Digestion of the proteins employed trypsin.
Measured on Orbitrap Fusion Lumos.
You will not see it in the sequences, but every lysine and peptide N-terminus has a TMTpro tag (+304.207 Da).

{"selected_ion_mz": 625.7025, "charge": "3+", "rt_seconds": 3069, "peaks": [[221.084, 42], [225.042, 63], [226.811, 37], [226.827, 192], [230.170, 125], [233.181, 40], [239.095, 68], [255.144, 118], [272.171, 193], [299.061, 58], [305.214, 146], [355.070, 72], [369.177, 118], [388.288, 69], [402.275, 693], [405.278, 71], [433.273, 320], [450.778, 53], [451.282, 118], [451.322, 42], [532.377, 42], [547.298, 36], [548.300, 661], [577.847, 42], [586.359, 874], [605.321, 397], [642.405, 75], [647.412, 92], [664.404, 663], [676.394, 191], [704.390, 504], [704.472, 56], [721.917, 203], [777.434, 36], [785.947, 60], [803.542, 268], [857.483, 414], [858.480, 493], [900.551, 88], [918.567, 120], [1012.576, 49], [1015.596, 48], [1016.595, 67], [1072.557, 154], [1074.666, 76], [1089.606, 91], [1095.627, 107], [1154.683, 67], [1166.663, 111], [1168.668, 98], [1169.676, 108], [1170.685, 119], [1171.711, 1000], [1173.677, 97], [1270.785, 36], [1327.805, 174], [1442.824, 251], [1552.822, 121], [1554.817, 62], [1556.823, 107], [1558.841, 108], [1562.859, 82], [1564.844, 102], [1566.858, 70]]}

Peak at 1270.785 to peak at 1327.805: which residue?
That is a gap of 57.020, so it matches glycine (G) (residue mass 57.021).

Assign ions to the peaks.
272.171: y2
704.472: y3
803.542: y4
402.275: y4^2
918.567: y5
1074.666: y7
1171.711: y8
586.359: y8^2
1270.785: y9
1327.805: y10
664.404: y10^2
1442.824: y11
721.917: y11^2
433.273: b1
548.300: b2
605.321: b3
704.390: b4
1072.557: b8
255.144: y2-NH3
900.551: y5-H2O
450.778: y5-H2O^2
1154.683: y8-NH3
577.847: y8-NH3^2
405.278: a1
676.394: a4
369.177: internal N[Deamidated]GVP
532.377: internal VK
305.214: cleaved tag

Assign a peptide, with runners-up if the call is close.
QN[Deamidated]GVPGVDVKPR - secure, 99%

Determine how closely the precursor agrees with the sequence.
We calculate m/z 625.7030, so the error is -0.8 ppm.

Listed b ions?
b1, b2, b3, b4 and b8.